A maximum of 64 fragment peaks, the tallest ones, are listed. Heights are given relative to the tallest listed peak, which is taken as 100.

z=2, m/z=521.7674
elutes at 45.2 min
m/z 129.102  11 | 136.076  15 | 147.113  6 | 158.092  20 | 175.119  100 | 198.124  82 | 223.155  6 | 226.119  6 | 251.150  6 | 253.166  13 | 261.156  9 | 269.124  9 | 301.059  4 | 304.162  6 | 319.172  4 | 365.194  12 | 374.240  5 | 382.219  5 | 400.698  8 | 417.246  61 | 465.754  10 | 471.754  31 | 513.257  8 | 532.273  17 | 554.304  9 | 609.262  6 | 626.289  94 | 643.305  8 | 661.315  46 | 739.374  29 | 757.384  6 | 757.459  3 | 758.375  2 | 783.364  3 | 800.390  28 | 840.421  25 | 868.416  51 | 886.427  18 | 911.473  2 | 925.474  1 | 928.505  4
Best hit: QPRDELER
Est. probability: 80%
Could also be: QPREDLER (20%)
Two adjacent residues could be the other way round.
Measured neutral mass: 1041.520 Da
Peak labels, assuming the first:
- 175.12: y1
- 304.16: y2
- 417.25: y3
- 661.32: y5
- 226.12: b2
- 382.22: b3
- 626.29: b5
- 739.37: b6
- 868.42: b7
- 158.09: y1-NH3
- 643.31: y5-H2O
- 800.39: y6-NH3
- 400.70: y6-NH3^2+
- 365.19: b3-NH3
- 609.26: b5-NH3
- 198.12: a2
- 840.42: a7
- 513.26: precursor-NH3^2+

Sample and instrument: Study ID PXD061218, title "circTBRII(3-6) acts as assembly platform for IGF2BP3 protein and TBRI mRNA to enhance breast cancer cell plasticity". The sample originates from Homo sapiens. Sample details: strain: MDA-MB-231; material: cell lysate; extract: RNA pull-down with biotinylated antisense probe, on-bead tryptic digest. Proteins were cut into peptides with trypsin. Tandem mass spectra were obtained on Orbitrap Exploris 480 by means of HCD fragmentation.